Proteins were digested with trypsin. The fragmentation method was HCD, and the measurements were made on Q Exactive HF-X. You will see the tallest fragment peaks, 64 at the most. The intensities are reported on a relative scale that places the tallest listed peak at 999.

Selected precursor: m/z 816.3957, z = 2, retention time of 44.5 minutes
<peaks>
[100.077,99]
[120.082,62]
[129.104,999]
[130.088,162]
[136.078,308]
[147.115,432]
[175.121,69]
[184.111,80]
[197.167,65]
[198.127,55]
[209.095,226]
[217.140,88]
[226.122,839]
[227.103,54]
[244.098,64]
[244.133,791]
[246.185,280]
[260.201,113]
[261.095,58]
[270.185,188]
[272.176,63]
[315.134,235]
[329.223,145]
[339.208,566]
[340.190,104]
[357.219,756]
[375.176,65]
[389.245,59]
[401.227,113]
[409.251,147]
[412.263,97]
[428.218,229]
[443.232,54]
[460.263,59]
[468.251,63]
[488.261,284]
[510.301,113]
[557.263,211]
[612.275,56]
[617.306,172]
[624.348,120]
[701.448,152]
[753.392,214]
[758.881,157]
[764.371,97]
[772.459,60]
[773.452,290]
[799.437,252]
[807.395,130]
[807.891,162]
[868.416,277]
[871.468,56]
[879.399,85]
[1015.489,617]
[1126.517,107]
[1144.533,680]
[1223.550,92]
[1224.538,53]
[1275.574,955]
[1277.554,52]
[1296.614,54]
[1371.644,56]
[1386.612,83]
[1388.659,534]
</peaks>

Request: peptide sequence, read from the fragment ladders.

A precursor at m/z 816.3957 with charge 2+ means a neutral mass of 1630.777 Da.

y series, C-terminal residue first, counted from water plus a proton (19.018):
y1 147.115: +128.097 = K
y2 246.185: +99.070 = V
y3 409.251: +163.066 = Y
y4 510.301: +101.050 = T
y5 624.348: +114.047 = N
y6 753.392: +129.044 = E
y7 868.416: +115.024 = D
y8 1015.489: +147.073 = F
y9 1144.533: +129.044 = E
y10 1275.574: +131.041 = M
y11 1388.659: +113.085 = L/I
How far from the last y ion to MH+? 243.13 = a mass that would fit D + K, or R + S

b ladder, read from the N-terminal end, beginning with a proton (1.007):
b2 244.133: +243.126 = a mass that would fit D + K, or R + S
b3 357.219: +113.086 = L/I
b4 488.261: +131.042 = M
b5 617.306: +129.045 = E
b6 764.371: +147.065 = F
b7 879.399: +115.028 = D
b? 1223.550: +344.151 = an unassigned stretch
b? 1386.612: +163.062 = Y
MH+ less water exceeds the last b ion by 227.16, corresponding to a mass that would fit K + V

That gives [gap 243.126]LMEFDENTYVK; these steps do not settle the rest. Leu and Ile weigh the same, so both are written L.

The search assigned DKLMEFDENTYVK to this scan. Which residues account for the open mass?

The gap of 243.126 is DK, calculated 243.122.
Whole peptide: calculated 1630.755 Da, measured 1630.777.

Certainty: very strong
Labelled peaks: 147.115 (y1), 246.185 (y2), 409.251 (y3), 510.301 (y4), 624.348 (y5), 753.392 (y6), 868.416 (y7), 1015.489 (y8), 1144.533 (y9), 1275.574 (y10), 1388.659 (y11), 758.881 (y12(2+)), 244.133 (b2), 357.219 (b3), 488.261 (b4), 617.306 (b5), 764.371 (b6), 879.399 (b7), 1223.550 (b10), 612.275 (b10(2+)), 1386.612 (b11), 129.104 (y1-H2O), 130.088 (y1-NH3), 1126.517 (y9-H2O), 1371.644 (y11-NH3), 226.122 (b2-H2O), 339.208 (b3-H2O), 340.190 (b3-NH3), 329.223 (a3), 460.263 (a4), 807.395 (parent-H2O(2+)), 244.098 (int. EN), 261.095 (int. ME), 120.082 (immonium F), 136.078 (immonium Y), 807.891 (parent-H2O(2+) iso1)